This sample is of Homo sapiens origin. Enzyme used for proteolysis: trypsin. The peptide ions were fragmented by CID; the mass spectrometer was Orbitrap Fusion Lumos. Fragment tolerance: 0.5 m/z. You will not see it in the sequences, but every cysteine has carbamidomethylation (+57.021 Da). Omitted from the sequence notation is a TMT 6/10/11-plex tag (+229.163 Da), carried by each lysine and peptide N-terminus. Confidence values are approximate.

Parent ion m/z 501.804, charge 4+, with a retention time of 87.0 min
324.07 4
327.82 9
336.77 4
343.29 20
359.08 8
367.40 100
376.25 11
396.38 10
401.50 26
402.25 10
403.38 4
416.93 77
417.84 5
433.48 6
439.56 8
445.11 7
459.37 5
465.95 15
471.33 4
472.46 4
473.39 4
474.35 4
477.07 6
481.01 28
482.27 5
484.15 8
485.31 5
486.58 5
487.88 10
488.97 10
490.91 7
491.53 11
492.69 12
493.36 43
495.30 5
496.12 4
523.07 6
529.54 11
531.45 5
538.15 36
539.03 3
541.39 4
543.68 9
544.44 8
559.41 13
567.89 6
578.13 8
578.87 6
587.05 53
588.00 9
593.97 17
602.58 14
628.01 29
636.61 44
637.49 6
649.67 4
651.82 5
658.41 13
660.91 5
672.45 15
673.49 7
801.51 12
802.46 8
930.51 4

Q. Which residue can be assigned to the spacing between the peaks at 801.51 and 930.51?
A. A gap of 129.00 fits glutamate (E), residue mass 129.04.

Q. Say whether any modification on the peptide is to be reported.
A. No.

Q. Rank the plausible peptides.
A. DLTLEENQVKK, probability 99%

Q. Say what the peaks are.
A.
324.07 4 unassigned
327.82 9 unassigned
336.77 4 unassigned
343.29 20 unassigned
359.08 8 unassigned
367.40 100 y2^2+
376.25 11 y1
396.38 10 unassigned
401.50 26 b5^2+
402.25 10 unassigned
403.38 4 unassigned
416.93 77 y3^2+
417.84 5 unassigned
433.48 6 unassigned
439.56 8 unassigned
445.11 7 unassigned
459.37 5 unassigned
465.95 15 b6^2+
471.33 4 unassigned
472.46 4 unassigned
473.39 4 unassigned
474.35 4 unassigned
477.07 6 unassigned
481.01 28 y4^2+
482.27 5 unassigned
484.15 8 unassigned
485.31 5 unassigned
486.58 5 unassigned
487.88 10 unassigned
488.97 10 unassigned
490.91 7 unassigned
491.53 11 unassigned
492.69 12 unassigned
493.36 43 unassigned
495.30 5 unassigned
496.12 4 unassigned
523.07 6 unassigned
529.54 11 unassigned
531.45 5 a3
538.15 36 y5^2+
539.03 3 unassigned
541.39 4 b3-H2O
543.68 9 unassigned
544.44 8 unassigned
559.41 13 b3
567.89 6 unassigned
578.13 8 b8-H2O^2+
578.87 6 unassigned
587.05 53 b8^2+
588.00 9 unassigned
593.97 17 unassigned
602.58 14 y6^2+
628.01 29 unassigned
636.61 44 b9^2+
637.49 6 unassigned
649.67 4 unassigned
651.82 5 unassigned
658.41 13 unassigned
660.91 5 unassigned
672.45 15 b4
673.49 7 b4 M+1
801.51 12 b5
802.46 8 b5 M+1
930.51 4 b6

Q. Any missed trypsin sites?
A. It contains 1, located after K10.

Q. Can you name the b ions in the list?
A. b3, b4, b5, b6, b8 and b9.

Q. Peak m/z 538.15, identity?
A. m/z 538.15 is identified as y5^2+, representing the last 5 residues (NQVKK), charge 2+.